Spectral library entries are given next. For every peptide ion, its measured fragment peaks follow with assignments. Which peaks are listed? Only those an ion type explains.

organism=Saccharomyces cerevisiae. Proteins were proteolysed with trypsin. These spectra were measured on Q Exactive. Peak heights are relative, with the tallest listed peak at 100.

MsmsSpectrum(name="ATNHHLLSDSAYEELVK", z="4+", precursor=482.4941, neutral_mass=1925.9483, peakList=[
    (136.075, 100.0, "imm Y"),
    (147.112, 38.8, "y1"),
    (246.180, 21.1, "y2"),
    (337.671, 3.6, "b6++"),
    (359.263, 13.0, "y3"),
    (372.174, 5.1, "internal EEL"),
    (383.190, 4.8, "b11+++"),
    (394.213, 15.8, "b7++"),
    (422.153, 4.2, "internal YEE"),
    (470.291, 4.3, "y4-H2O"),
    (495.242, 18.6, "b9++"),
    (529.752, 29.5, "b10-H2O++"),
    (538.756, 13.7, "b10++"),
    (561.251, 12.7, "b5"),
    (617.346, 38.2, "y5"),
    (674.336, 21.2, "b6"),
    (780.410, 19.1, "y6"),
    (787.419, 5.2, "b7")
])
How sure: 0.99

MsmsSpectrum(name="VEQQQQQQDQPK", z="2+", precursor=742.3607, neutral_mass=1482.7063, peakList=[
    (201.124, 46.6, "a2"),
    (229.118, 18.0, "b2"),
    (244.165, 100.0, "y2"),
    (257.125, 22.5, "internal QQ"),
    (487.252, 13.7, "y4"),
    (615.313, 23.3, "y5"),
    (726.339, 18.5, "y6-NH3"),
    (871.426, 17.7, "y7"),
    (999.478, 40.7, "y8"),
    (1110.525, 16.4, "y9-NH3"),
    (1238.572, 16.6, "y10-NH3")
])
How sure: 0.99

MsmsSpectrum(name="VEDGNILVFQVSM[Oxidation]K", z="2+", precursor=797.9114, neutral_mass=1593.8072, peakList=[
    (120.080, 16.1, "imm F"),
    (185.164, 17.0, "internal LV-CO"),
    (201.122, 62.3, "a2"),
    (213.158, 11.3, "internal LV"),
    (229.117, 48.6, "b2"),
    (287.096, 50.4, "internal DGN"),
    (294.147, 12.5, "y2"),
    (317.181, 12.0, "y3-CH4SO"),
    (381.177, 49.8, "y3"),
    (400.181, 14.0, "internal DGNI"),
    (480.242, 31.5, "y4"),
    (498.180, 19.4, "b5-NH3"),
    (591.272, 13.2, "y5-NH3"),
    (608.299, 12.5, "y5"),
    (628.293, 15.1, "b6"),
    (691.371, 66.1, "y6-CH4SO"),
    (755.370, 81.4, "y6"),
    (790.444, 24.2, "y7-CH4SO"),
    (854.438, 71.6, "y7"),
    (903.523, 82.8, "y8-CH4SO"),
    (967.526, 100.0, "y8")
])
How sure: 0.99

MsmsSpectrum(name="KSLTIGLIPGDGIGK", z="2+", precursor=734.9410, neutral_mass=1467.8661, peakList=[
    (129.102, 42.6, "y1-H2O"),
    (130.086, 10.6, "y1-NH3"),
    (147.112, 20.3, "y1"),
    (173.128, 3.1, "internal SL-CO"),
    (183.112, 2.6, "internal SL-H2O"),
    (186.123, 8.4, "y2-H2O"),
    (187.145, 3.7, "internal LT-CO"),
    (201.122, 4.4, "internal SL"),
    (204.134, 25.3, "y2"),
    (215.139, 4.3, "internal LT"),
    (270.108, 4.4, "internal PGD"),
    (311.207, 2.6, "b3-H2O"),
    (317.218, 2.5, "y3"),
    (327.128, 4.0, "internal PGDG"),
    (329.217, 9.2, "b3"),
    (374.239, 21.8, "y4"),
    (412.257, 10.3, "b4-H2O"),
    (430.265, 4.5, "b4"),
    (440.213, 8.8, "internal PGDGI"),
    (515.351, 3.2, "a5"),
    (525.339, 10.3, "b5-H2O"),
    (543.348, 9.6, "b5"),
    (546.287, 5.1, "y6"),
    (625.327, 12.2, "y7-H2O"),
    (643.339, 100.0, "y7"),
    (713.453, 11.7, "b7"),
    (756.431, 16.6, "y8"),
    (798.537, 5.0, "a8"),
    (808.516, 4.2, "b8-H2O"),
    (826.542, 18.2, "b8"),
    (926.525, 32.6, "y10"),
    (1039.600, 11.1, "y11"),
    (1140.655, 10.7, "y12"),
    (1152.647, 4.4, "b12")
])
How sure: 0.99